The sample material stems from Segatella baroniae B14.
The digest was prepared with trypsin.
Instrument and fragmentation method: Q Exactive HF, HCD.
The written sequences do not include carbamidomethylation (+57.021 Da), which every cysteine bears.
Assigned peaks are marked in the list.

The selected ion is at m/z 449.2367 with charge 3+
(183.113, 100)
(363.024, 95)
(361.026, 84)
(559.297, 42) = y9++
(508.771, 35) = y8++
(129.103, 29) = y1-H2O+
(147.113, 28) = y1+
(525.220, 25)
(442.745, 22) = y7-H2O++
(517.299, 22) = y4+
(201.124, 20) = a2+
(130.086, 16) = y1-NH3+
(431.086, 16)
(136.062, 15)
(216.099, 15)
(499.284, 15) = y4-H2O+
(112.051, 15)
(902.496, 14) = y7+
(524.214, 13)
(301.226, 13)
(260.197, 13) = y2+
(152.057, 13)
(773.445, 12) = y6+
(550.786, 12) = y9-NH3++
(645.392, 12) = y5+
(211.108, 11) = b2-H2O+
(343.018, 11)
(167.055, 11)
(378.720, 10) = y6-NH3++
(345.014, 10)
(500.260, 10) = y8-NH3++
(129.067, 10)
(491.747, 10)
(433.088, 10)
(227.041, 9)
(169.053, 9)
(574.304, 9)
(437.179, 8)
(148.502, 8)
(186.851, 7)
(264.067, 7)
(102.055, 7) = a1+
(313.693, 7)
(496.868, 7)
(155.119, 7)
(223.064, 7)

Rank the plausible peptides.
1. EVTNEQKEQLK (very strong, 99%)

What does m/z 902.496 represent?
The ion y7+ accounts for m/z 902.496: the last 7 residues (EQKEQLK), charge 1+.

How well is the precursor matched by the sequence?
Using the theoretical m/z of 449.2368, one obtains an error of -0.2 ppm.

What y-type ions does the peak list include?
y1, y2, y4, y5, y6, y7, y8 and y9.